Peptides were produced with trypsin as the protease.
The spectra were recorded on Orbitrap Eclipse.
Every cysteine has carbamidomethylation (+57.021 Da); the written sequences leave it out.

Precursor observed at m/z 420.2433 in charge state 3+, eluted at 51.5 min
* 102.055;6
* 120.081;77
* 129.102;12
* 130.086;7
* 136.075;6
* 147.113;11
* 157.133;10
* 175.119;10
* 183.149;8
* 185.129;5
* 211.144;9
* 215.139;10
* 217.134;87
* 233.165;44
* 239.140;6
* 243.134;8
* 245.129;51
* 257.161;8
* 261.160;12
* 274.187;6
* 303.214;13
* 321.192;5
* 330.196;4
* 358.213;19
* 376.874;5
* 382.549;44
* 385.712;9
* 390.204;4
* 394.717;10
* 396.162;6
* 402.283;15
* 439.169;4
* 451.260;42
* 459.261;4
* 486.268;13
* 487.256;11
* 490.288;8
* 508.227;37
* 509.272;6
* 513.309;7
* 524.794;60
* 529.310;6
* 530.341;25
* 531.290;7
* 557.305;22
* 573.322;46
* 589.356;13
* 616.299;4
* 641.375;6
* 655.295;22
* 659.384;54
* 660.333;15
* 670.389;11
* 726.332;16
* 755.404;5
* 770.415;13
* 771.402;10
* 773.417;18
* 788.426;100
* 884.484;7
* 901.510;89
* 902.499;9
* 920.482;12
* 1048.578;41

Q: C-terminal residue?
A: Residue: lysine (K).

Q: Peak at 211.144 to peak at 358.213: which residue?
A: They sit 147.069 apart, and that matches phenylalanine (F) (residue mass 147.068).

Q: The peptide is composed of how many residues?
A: Its length is 10 residues.

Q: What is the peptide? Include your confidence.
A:
- IPFLEEQVRK | 0.99

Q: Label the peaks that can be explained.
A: 147.113 y1 +K | 303.214 y2 +R | 402.283 y3 +V | 530.341 y4 +Q | 659.384 y5 +E | 330.196 y5²⁺ | 788.426 y6 +E | 394.717 y6²⁺ | 901.510 y7 +L | 451.260 y7²⁺ | 1048.578 y8 +F | 524.794 y8²⁺ | 573.322 y9²⁺ +P | 382.549 y9³⁺ | 211.144 b2 +IP | 358.213 b3 +F | 129.102 y1-H2O | 130.086 y1-NH3 | 513.309 y4-NH3 | 257.161 y4-NH3²⁺ | 641.375 y5-H2O | 321.192 y5-H2O²⁺ | 770.415 y6-H2O | 771.402 y6-NH3 | 385.712 y6-H2O²⁺ | 884.484 y7-NH3 | 183.149 a2 | 215.139 LE-CO internal | 217.134 PF-CO internal | 233.165 FL-CO internal | 243.134 LE internal | 245.129 PF internal | 261.160 FL internal | 390.204 FLE internal | 487.256 PFLE internal | 616.299 PFLEE internal | 102.055 imm. E | 120.081 imm. F